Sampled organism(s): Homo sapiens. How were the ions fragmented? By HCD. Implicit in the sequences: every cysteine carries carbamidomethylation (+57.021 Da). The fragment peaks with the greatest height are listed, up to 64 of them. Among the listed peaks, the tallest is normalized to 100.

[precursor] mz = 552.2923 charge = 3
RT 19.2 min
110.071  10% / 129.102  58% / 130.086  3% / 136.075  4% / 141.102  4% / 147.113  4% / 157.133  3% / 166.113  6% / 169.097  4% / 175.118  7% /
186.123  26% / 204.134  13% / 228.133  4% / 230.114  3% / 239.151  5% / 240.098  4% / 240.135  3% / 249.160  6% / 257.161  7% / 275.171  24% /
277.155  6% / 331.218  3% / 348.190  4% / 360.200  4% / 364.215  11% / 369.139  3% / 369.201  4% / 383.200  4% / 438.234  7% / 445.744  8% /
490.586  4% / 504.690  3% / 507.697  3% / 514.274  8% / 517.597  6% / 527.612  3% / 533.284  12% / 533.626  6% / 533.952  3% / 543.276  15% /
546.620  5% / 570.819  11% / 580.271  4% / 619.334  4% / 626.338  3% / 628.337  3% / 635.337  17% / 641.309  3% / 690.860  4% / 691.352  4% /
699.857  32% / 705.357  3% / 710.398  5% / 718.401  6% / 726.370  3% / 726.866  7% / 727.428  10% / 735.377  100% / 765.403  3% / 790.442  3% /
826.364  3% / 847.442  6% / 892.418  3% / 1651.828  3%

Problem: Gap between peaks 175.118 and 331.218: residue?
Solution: The residue matching the gap of 156.100 is arginine (R), residue mass 156.101.

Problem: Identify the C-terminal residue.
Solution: R = arginine.

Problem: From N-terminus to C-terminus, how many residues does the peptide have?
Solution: The peptide is 14 residues long.

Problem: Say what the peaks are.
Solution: 110.071 (immonium H); 136.075 (immonium Y); 166.113 (y(2)²⁺); 169.097 (b(2)-NH3); 175.118 (y(1)); 186.123 (b(2)); 239.151 (b(3)-H2O); 240.135 (b(3)-NH3); 257.161 (b(3)); 331.218 (y(2)); 364.215 (y(6)²⁺); 383.200 (b(7)²⁺); 445.744 (y(7)²⁺); 490.586 (y(12)³⁺); 514.274 (y(8)²⁺); 533.284 (y(13)³⁺); 546.620 (parent-NH3³⁺); 570.819 (y(9)²⁺); 626.338 (y(10)-H2O²⁺); 628.337 (b(6)); 635.337 (y(10)²⁺); 690.860 (y(11)-H2O²⁺); 691.352 (y(11)-NH3²⁺); 699.857 (y(11)²⁺); 710.398 (y(6)-NH3); 726.370 (y(12)-H2O²⁺); 726.866 (y(12)-NH3²⁺); 727.428 (y(6)); 735.377 (y(12)²⁺); 765.403 (b(7))

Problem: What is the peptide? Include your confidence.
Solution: GKAEELHYPLGERR (prob. 99%)